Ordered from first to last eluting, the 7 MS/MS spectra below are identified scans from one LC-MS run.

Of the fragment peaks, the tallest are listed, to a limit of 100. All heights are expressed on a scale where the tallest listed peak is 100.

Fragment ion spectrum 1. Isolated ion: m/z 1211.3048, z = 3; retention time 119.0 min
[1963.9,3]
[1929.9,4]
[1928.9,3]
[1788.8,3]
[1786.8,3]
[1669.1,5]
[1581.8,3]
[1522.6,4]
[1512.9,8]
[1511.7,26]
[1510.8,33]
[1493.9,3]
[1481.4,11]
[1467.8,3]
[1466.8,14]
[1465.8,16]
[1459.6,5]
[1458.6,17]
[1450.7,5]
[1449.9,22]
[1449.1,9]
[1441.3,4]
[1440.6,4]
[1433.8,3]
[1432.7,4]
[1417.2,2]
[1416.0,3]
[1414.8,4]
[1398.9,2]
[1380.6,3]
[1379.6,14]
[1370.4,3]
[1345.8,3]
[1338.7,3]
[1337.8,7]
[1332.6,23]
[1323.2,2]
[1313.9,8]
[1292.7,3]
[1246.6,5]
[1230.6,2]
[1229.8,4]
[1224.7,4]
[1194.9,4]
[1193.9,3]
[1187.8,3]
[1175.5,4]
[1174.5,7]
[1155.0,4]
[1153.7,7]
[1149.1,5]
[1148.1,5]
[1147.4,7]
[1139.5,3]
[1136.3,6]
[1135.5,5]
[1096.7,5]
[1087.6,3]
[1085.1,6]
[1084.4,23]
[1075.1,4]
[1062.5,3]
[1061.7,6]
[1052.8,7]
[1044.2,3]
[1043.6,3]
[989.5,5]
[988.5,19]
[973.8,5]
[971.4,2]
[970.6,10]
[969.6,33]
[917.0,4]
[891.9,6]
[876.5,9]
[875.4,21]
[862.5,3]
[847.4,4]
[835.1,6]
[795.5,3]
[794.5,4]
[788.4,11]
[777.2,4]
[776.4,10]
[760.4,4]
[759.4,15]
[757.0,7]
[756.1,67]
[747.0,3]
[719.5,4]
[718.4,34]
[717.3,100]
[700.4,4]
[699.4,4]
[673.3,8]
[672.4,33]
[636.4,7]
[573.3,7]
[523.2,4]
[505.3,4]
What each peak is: 523.2 y5, 717.3 y7, 788.4 y8, 875.4 y9, 988.5 y10, 1087.6 y11, 1174.5 y12, 1510.8 y16, 756.1 y16++, 1581.8 y17, 835.1 y18++, 1084.4 y24++, 1148.1 y25++, 1332.6 y29++, 573.3 b3, 672.4 b4, 759.4 b5, 969.6 b7, 1153.7 b9, 1224.7 b10, 1337.8 b11, 1465.8 b12, 1061.7 b20++, 1458.6 b29++, 505.3 y5-H2O, 699.4 y7-H2O, 1449.1 b29-H2O++, 1379.6 b27++ or y30-H2O++, 673.3 b4 isotope, 718.4 y7 isotope, 760.4 b5 isotope, 876.5 y9 isotope, 970.6 b7 isotope, 989.5 y10 isotope, 1175.5 y12 isotope, 1338.7 b11 isotope, 1466.8 b12 isotope, 1511.7 y16 isotope
Putative IDs:
#1 [TMT6plex]-DEVVSPLPSALQGPSGSLSAPPAASVISAPPSSSSR (prob. 0.99)
Calculated monoisotopic mass: 3630.8944 Da
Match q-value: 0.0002
Source protein: 7SK snRNA methylphosphate capping enzyme (MEPCE, Q7L2J0)
Taxon: Homo sapiens
Observed mass: 3630.893 Da

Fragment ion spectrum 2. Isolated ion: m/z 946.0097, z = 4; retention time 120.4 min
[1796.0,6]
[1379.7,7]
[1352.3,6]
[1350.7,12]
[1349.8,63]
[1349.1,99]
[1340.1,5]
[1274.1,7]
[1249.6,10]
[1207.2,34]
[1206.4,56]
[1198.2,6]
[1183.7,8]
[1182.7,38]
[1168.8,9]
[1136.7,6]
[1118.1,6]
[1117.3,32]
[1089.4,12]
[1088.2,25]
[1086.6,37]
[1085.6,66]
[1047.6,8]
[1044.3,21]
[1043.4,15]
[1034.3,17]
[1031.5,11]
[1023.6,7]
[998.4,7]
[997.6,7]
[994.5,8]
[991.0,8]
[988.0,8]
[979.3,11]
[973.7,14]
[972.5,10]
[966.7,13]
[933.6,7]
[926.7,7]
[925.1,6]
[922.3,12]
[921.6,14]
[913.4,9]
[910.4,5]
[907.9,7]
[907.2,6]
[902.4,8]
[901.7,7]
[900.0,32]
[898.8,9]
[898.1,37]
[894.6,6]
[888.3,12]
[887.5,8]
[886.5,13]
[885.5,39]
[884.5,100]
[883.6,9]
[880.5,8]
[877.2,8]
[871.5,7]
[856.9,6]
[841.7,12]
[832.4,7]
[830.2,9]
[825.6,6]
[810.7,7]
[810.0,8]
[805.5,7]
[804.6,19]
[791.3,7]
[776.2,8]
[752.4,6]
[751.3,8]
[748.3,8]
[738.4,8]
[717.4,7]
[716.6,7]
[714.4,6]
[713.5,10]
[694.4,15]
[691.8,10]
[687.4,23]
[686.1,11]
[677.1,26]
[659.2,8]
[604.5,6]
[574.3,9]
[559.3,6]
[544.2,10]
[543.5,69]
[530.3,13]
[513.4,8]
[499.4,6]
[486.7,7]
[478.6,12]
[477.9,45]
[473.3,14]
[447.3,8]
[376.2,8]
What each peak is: 376.2 y1, 473.3 y2, 530.3 y3, 884.5 y7, 997.6 y8, 499.4 y8++, 994.5 y19++, 1206.4 y23++, 1249.6 y24++, 1349.1 y26++, 574.3 b3, 687.4 b4, 972.5 b7, 1085.6 b8, 543.5 b8++, 1182.7 b9, 686.1 b11++, 898.1 b15++, 1047.6 b18++, 513.4 y3-NH3, 900.0 y17-H2O++, 883.6 b6-H2O, 885.5 y7 isotope, 1086.6 b8 isotope, 1183.7 b9 isotope
Putative IDs:
#1 [TMT6plex]-DTQLLTAIPTSPEPTGLEATAASTSTLPAGEGPK[TMT6plex] (prob. 0.99)
Calculated monoisotopic mass: 3780.0086 Da
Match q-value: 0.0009
Source protein: Syndecan-1 (SDC1, P18827)
Taxon: Homo sapiens
Observed mass: 3780.010 Da

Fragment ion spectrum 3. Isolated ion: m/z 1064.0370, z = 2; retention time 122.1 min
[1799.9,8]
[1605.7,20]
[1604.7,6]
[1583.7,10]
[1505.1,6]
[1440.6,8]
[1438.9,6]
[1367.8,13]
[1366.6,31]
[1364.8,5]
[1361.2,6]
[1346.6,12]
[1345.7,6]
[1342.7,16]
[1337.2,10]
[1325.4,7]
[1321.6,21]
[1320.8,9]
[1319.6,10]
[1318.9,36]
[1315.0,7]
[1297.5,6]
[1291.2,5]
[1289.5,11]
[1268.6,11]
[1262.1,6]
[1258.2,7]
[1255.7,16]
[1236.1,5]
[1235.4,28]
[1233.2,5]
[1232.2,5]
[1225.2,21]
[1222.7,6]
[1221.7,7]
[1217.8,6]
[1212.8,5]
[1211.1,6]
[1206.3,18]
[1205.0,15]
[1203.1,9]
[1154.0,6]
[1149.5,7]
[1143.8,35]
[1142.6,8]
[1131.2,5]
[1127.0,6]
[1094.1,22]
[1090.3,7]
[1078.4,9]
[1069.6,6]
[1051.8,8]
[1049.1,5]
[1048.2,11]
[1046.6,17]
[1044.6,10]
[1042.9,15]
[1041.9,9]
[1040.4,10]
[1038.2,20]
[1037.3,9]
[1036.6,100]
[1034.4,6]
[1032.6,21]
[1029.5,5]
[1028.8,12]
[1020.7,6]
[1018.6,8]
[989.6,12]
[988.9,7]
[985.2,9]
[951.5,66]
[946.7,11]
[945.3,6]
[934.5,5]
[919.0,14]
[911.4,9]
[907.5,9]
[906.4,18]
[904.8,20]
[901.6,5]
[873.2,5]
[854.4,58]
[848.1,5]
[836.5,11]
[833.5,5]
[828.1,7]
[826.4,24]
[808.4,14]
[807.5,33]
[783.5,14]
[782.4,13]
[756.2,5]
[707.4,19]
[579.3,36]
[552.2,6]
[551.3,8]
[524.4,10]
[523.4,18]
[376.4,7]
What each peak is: 376.4 y1, 523.4 y2, 782.4 y5, 911.4 y6, 1221.7 y8, 807.5 b5, 906.4 b6, 1069.6 b7, 1345.7 b9, 1604.7 b12, 707.4 y4-H2O, 808.4 b5 isotope, 907.5 b6 isotope, 1222.7 y8 isotope
Putative IDs:
#1 [TMT6plex]-VSEFDVYFEGSDFK[TMT6plex] (prob. 0.90)
Calculated monoisotopic mass: 2126.0614 Da
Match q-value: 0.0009
Source protein: Protein SHQ1 homolog (SHQ1, Q6PI26)
Taxon: Homo sapiens
Observed mass: 2126.059 Da

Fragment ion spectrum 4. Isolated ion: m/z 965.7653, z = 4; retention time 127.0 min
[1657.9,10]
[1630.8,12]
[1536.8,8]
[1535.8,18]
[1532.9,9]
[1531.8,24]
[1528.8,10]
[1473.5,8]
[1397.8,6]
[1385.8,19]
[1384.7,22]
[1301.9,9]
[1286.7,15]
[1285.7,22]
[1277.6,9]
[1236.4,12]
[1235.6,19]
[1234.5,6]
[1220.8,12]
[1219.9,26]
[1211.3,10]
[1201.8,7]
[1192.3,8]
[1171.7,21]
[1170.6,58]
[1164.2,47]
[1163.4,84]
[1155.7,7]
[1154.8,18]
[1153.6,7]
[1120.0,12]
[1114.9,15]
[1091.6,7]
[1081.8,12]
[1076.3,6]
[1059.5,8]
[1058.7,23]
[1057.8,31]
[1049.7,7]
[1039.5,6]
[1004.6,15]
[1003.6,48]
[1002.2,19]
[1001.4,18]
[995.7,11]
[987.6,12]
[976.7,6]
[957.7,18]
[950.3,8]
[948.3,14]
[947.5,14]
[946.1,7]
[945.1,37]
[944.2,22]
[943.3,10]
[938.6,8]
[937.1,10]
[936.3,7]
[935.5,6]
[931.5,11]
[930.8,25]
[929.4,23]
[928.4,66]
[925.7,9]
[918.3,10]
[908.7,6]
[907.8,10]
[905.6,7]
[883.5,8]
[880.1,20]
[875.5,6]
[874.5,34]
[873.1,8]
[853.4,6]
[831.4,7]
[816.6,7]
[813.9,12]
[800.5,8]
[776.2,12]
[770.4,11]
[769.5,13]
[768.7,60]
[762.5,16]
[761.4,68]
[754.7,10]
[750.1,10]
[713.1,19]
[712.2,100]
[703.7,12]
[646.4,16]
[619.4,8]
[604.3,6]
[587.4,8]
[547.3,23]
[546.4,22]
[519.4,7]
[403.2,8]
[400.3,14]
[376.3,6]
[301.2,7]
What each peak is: 376.3 y1, 619.4 y4, 1091.6 y6, 546.4 y6++, 1001.4 y13++, 1057.8 y14++, 1114.9 y15++, 1163.4 y16++, 1219.9 y17++, 1277.6 y18++, 587.4 b1, 831.4 b3, 712.2 b9++, 1535.8 b10, 768.7 b10++, 930.8 b13++, 1536.8 b10 isotope
Putative IDs:
#1 [TMT6plex]-K[TMT6plex]LMSSNSTDLPLNIEC[Carbamidomethyl]FMNDK[TMT6plex]DVSGK[TMT6plex] (prob. 0.99)
Calculated monoisotopic mass: 3859.0341 Da
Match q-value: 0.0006
Source protein: Heat shock protein 105 kDa (HSPH1, Q92598)
Taxon: Homo sapiens
Observed mass: 3859.032 Da

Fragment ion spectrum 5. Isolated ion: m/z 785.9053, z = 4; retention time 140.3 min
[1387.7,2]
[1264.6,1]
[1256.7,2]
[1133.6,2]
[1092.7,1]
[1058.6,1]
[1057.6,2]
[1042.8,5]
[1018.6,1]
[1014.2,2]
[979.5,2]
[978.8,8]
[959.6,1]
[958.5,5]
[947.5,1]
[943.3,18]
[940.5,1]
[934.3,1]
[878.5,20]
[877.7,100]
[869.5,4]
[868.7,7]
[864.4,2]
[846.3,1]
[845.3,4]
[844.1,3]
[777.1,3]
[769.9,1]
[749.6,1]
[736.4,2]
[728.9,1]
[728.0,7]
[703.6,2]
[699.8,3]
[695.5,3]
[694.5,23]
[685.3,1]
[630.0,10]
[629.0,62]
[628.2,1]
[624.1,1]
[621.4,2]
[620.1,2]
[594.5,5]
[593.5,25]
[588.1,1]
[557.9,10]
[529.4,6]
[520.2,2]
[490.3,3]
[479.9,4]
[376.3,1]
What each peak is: 490.3 y2, 736.4 y4, 864.4 y5, 728.0 y11++, 877.7 y14++, 943.3 y15++, 978.8 y16++, 1014.2 y17++, 1042.8 y18++, 845.3 b7, 958.5 b8, 1057.6 b9, 529.4 b9++, 557.9 b10++, 593.5 b11++, 1256.7 b12, 629.0 b12++, 1387.7 b13, 694.5 b13++, 844.1 b16++, 868.7 y14-H2O++, 846.3 b7 isotope, 959.6 b8 isotope, 1058.6 b9 isotope
Putative IDs:
#1 [TMT6plex]-AADDGEGIVGAAMPDSGPLPLLQDMNK[TMT6plex] (prob. 0.99)
Calculated monoisotopic mass: 3139.5935 Da
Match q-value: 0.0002
Source protein: SHC-transforming protein 1 (SHC1, P29353)
Taxon: Homo sapiens
Observed mass: 3139.592 Da

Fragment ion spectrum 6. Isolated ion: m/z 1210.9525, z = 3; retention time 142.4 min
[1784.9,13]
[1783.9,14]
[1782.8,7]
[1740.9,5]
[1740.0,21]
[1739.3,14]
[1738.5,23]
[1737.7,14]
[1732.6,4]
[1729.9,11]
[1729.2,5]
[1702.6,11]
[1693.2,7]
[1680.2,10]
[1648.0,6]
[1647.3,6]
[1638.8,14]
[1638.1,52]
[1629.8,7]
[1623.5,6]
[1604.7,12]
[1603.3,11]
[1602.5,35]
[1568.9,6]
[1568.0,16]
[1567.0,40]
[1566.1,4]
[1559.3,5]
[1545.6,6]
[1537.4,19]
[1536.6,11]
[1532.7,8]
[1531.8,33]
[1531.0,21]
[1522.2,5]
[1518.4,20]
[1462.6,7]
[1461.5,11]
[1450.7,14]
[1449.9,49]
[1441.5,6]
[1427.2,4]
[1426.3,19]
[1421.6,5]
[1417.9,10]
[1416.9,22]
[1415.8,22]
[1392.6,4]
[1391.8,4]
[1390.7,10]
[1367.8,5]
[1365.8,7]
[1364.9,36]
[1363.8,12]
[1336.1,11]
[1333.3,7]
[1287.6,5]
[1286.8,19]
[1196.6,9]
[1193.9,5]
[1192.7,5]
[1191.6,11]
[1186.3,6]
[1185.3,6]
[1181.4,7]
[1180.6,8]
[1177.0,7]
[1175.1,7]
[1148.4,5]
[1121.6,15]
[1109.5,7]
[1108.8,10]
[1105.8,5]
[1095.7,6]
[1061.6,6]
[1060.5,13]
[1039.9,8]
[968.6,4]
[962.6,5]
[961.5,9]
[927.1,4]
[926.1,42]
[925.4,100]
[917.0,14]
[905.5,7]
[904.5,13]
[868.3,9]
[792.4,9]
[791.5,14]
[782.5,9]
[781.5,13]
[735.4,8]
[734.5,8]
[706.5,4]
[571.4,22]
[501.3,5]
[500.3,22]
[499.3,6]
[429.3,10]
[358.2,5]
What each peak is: 781.5 y7, 1415.8 y12, 925.4 y15++, 1039.9 y18++, 1185.3 y20++, 1336.1 y23++, 1531.0 y27++, 358.2 b1, 429.3 b2, 571.4 b4, 734.5 b5, 791.5 b6, 904.5 b7, 961.5 b8, 1060.5 b9, 1191.6 b10, 1390.7 b12, 1782.8 b16, 1108.8 b19++, 1461.5 b25++, 1416.9 b24-H2O++, 500.3 b3 or y4, 792.4 b6 isotope, 905.5 b7 isotope, 962.6 b8 isotope, 1061.6 b9 isotope, 1192.7 b10 isotope, 1391.8 b12 isotope
Putative IDs:
#1 [TMT6plex]-QAAAYGLGVMAQYGGDNYRPFC[Carbamidomethyl]TEALPLLVR (prob. 0.99)
Calculated monoisotopic mass: 3629.8326 Da
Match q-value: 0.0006
Source protein: Importin-5 (IPO5, O00410)
Taxon: Homo sapiens
Observed mass: 3629.836 Da

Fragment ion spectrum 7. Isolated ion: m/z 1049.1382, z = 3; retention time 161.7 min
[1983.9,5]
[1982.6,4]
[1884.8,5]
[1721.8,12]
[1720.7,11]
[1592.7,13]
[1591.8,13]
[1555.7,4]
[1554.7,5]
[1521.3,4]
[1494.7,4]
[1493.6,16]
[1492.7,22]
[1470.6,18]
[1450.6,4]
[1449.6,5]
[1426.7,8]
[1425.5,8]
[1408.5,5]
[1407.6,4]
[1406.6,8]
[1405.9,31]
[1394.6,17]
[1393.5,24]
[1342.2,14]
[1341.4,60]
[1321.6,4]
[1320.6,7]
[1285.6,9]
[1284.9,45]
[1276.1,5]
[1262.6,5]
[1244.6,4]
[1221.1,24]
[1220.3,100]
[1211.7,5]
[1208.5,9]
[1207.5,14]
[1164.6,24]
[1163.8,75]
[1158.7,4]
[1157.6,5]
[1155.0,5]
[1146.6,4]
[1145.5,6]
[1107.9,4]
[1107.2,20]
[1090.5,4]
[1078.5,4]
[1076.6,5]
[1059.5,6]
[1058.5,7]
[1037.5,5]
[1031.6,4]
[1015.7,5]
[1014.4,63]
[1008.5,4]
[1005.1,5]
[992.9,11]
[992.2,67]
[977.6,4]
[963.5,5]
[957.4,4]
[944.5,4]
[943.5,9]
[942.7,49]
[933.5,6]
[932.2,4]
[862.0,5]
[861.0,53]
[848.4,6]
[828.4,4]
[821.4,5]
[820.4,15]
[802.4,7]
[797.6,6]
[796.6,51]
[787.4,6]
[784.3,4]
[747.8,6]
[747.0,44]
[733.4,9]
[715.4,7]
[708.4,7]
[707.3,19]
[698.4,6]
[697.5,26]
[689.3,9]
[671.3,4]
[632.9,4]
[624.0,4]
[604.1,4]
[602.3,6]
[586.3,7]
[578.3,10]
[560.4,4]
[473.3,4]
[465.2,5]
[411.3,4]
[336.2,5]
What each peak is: 336.2 y3, 465.2 y4, 578.3 y5, 707.3 y6, 820.4 y7, 933.5 y8, 1262.6 y11, 1425.5 y12, 1554.7 y13, 473.3 b2, 586.3 b3, 733.4 b4, 848.4 b5, 963.5 b6, 1078.5 b7, 1207.5 b8, 1393.5 b10, 697.5 b10++, 1492.7 b11, 747.0 b11++, 1591.8 b12, 796.6 b12++, 1720.7 b13, 861.0 b13++, 942.7 b14++, 992.2 b15++, 1107.2 b17++, 1163.8 b18++, 1220.3 b19++, 1284.9 b20++, 1341.4 b21++, 1405.9 b22++, 1470.6 b23++, 560.4 y5-H2O, 689.3 y6-H2O, 802.4 y7-H2O, 1145.5 y10-H2O, 1244.6 y11-H2O, 715.4 b4-H2O, 787.4 b12-H2O++, 708.4 y6 isotope, 821.4 y7 isotope, 1146.6 y10-H2O isotope, 1208.5 b8 isotope, 1394.6 b10 isotope, 1426.7 y12 isotope, 1493.6 b11 isotope, 1555.7 y13 isotope, 1592.7 b12 isotope, 1721.8 b13 isotope
Putative IDs:
#1 [TMT6plex]-ENIM[Oxidation]DDDEGEVVEYVDDLLELEETS (prob. 0.99)
Calculated monoisotopic mass: 3144.3907 Da
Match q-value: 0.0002
Source protein: Cartilage-associated protein (CRTAP, O75718)
Taxon: Homo sapiens
Observed mass: 3144.393 Da

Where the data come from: The sample under study is from Homo sapiens. Recorded for this sample: fraction: 2. Proteins were proteolysed with trypsin. Measured on Orbitrap Fusion Lumos (CID). The fragment scans are low resolution (about ±0.5 m/z).